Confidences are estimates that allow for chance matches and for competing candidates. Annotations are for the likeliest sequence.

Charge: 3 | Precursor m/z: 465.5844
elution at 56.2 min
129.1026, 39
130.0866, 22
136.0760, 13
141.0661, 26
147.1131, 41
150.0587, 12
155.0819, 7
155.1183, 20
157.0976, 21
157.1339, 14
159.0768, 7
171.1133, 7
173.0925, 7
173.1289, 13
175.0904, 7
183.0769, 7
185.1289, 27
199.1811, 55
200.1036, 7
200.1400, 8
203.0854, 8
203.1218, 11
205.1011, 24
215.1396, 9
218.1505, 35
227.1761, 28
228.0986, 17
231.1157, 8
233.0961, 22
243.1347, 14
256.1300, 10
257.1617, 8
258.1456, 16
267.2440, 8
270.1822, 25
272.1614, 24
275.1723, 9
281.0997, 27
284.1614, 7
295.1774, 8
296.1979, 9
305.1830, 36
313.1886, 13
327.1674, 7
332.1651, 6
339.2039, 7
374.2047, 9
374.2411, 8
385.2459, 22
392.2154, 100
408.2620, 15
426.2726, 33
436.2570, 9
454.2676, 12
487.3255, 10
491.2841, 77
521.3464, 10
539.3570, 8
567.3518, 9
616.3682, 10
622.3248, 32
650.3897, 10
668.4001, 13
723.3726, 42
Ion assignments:
mz,ion
147.1131,y1 +K
218.1505,y2 +A
305.1830,y3 +S
392.2154,y4 +S
491.2841,y5 +V
622.3248,y6 +M
723.3726,y7 +T
171.1133,b1 +[Carbamidomethyl]-L
129.1026,y1-18
130.0866,y1-17
200.1400,y2-18
374.2047,y4-18
332.1651,MSI internal
Top hit: [Carbamidomethyl]-LLGMSITMVSSAK
Certainty: weak, 55%
Alternative assignments: LLGM[Carbamidomethyl]SITMVSSAK - very weak, 10%
Localization is not certain.
Measured neutral mass: 1393.731 Da

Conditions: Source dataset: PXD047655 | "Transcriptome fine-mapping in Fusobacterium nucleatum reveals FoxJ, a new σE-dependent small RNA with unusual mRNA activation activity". The sample originates from Fusobacterium nucleatum subsp. nucleatum ATCC 23726. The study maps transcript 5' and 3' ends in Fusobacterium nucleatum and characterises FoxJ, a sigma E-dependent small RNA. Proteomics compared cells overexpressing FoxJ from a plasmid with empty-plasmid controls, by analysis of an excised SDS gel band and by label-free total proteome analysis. The protease used was trypsin. The instrument was Orbitrap Fusion, and the fragmentation method was HCD.